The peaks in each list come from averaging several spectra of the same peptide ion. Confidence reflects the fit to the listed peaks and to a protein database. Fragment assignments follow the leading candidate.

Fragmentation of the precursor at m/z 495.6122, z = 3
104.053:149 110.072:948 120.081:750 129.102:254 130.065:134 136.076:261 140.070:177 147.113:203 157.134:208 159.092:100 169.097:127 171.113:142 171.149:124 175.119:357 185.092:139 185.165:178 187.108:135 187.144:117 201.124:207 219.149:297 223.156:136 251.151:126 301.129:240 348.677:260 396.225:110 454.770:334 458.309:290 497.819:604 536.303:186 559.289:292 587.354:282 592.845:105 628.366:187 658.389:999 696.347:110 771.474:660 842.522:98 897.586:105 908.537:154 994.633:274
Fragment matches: 110.07 -> imm H | 136.08 -> imm Y | 175.12 -> y1 | 223.16 -> int. HI-CO | 251.15 -> int. HI | 301.13 -> int. YH | 348.68 -> b6-H2O 2+ | 396.23 -> b4-H2O | 454.77 -> y8 2+ | 458.31 -> y4 | 536.30 -> y9 2+ | 559.29 -> b5-H2O | 587.35 -> y5 | 592.85 -> y10 2+ | 628.37 -> y11 2+ | 658.39 -> y6 | 696.35 -> b6-H2O | 771.47 -> y7 | 908.54 -> y8
Possible identities:
1. QTALYHIAEALVR, 0.99
Modified residues: none
Protein match: Isoleucine--tRNA ligase (ileS, P00956)
Protein positions: 749-761
Residues the ladder does not order: Q1-T2, A10-V12

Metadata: Taxon: Escherichia coli. Which fragmentation method? HCD.